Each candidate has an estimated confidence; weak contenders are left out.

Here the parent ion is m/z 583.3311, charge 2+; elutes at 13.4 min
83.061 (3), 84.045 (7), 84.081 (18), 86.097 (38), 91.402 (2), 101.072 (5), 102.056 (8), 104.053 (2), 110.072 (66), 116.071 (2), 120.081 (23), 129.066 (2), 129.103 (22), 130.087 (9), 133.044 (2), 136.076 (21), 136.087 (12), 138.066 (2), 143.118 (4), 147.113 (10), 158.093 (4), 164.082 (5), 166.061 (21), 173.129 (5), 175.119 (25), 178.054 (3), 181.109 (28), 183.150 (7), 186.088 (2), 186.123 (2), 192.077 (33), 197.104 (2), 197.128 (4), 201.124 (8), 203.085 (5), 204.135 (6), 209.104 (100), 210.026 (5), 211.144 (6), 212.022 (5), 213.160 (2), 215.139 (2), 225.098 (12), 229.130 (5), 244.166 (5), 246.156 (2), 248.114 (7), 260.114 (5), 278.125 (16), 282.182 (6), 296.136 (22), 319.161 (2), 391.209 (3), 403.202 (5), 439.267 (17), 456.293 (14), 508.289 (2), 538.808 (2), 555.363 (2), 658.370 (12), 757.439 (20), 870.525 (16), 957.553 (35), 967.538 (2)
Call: AHSLVCVPLAR - very strong
Mods: none | Elemental formula: C51H88N16O13S | Theoretical neutral mass: 1164.6437 Da | Intensity explained: 65% | Backbone bonds with an ion: 8 of 10 | Precursor neutral mass: 1164.648 Da
Labelled peaks: y1 175.119, y2 246.156, y4 456.293, y5 555.363, y6 658.370, y7 757.439, y8 870.525, y9 957.553, b2 209.104, b3 296.136, b5 508.289, y1-NH3 158.093, y2-NH3 229.130, y4-NH3 439.267, y10-H2O++ 538.808, b3-H2O 278.125, b4-H2O 391.209, a2 181.109, int. SL-CO 173.129, int. PL-CO 183.150, int. HS-CO 197.104, int. VP 197.128, int. SL 201.124, int. VC 203.085, int. PL 211.144, int. LV 213.160, int. HS 225.098, int. PLA 282.182, int. SLVC 403.202, immonium L/I 86.097, immonium H 110.072

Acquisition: This sample is of Glycine max origin. Recorded for this sample: strain: Williams 82; material: stem; genotype: GmIFS2-YFP transgenic; treatment: Sclerotinia sclerotiorum infection; extract: anti-GFP co-immunoprecipitation. The enzyme used for digestion was trypsin. Instrument: Q Exactive.